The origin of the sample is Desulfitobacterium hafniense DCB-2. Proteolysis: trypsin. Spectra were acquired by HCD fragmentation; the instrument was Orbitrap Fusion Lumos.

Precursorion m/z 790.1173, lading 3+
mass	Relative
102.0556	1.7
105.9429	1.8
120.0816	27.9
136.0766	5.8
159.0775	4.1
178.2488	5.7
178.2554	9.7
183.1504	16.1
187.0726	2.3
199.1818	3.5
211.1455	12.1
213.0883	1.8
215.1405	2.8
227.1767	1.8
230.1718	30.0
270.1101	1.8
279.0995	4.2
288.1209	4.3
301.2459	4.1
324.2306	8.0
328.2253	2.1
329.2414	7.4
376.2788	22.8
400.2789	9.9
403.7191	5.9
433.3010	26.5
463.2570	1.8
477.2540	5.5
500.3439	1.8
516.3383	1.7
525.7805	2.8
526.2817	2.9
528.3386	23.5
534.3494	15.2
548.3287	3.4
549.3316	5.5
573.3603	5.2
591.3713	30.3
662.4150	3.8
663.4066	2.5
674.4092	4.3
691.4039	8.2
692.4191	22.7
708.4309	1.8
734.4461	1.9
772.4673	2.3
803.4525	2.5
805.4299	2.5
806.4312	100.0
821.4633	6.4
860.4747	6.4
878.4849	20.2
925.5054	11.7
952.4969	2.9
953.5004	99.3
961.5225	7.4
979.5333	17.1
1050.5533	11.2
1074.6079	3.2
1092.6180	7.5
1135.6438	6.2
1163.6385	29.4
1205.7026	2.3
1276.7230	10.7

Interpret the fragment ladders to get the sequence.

Precursor m/z = 790.1173, charge = 3+, neutral mass = 2367.330 Da.

Starting from water plus a proton (19.018), the y series reads from the C-terminus:
y1 376.2788: +357.2610 = K(+229.16)
y2 433.3010: +57.0222 = G
y3 534.3494: +101.0484 = T
y4 591.3713: +57.0219 = G
y5 692.4191: +101.0478 = T
y6 821.4633: +129.0442 = E
y7 878.4849: +57.0216 = G
y8 979.5333: +101.0484 = T
y9 1092.6180: +113.0847 = L/I
y10 1205.7026: +113.0846 = L/I
Gap between the last y ion and the whole peptide (MH+): 1162.63 = a gap that this step does not resolve

Beginning at a proton (1.007), read the b ions from the N-terminus:
b1 329.2414: +328.2341 = V with the terminal +229.16
b2 400.2789: +71.0375 = A
b3 528.3386: +128.0597 = Q
b4 691.4039: +163.0653 = Y
b5 806.4312: +115.0273 = D
b6 953.5004: +147.0692 = F
b7 1050.5533: +97.0529 = P
b8 1163.6385: +113.0852 = L/I
b9 1276.7230: +113.0845 = L/I

We match the spectrum to [+229.1629]-VAQYDFPILITGETGTGK[+229.1629], calculated mass 2367.309 Da. These steps cannot tell L from I.

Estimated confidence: 0.99
Peak annotations: y(1) = 376.2788 | y(2) = 433.3010 | y(3) = 534.3494 | y(4) = 591.3713 | y(5) = 692.4191 | y(6) = 821.4633 | y(7) = 878.4849 | y(8) = 979.5333 | y(9) = 1092.6180 | y(10) = 1205.7026 | y(12)²⁺ = 708.4309 | b(1) = 329.2414 | b(2) = 400.2789 | b(3) = 528.3386 | b(4) = 691.4039 | b(5) = 806.4312 | b(6) = 953.5004 | b(7) = 1050.5533 | b(8) = 1163.6385 | b(9) = 1276.7230 | y(3)-H2O = 516.3383 | y(4)-H2O = 573.3603 | y(5)-H2O = 674.4092 | y(6)-H2O = 803.4525 | y(7)-H2O = 860.4747 | y(8)-H2O = 961.5225 | y(9)-H2O = 1074.6079 | a(1) = 301.2459 | a(3) = 500.3439 | a(4) = 663.4066 | a(6) = 925.5054 | a(8) = 1135.6438 | int TG = 159.0775 | int PI-CO = 183.1504 | int GE = 187.0726 | int IL-CO = 199.1818 | int PI = 211.1455 | int IT = 215.1405 | int IL = 227.1767 | int TGE-H2O = 270.1101 | int YD = 279.0995 | int TGE = 288.1209 | int PIL = 324.2306 | int LIT = 328.2253 | E immonium = 102.0556 | F immonium = 120.0816 | Y immonium = 136.0766 | intact tag = 230.1718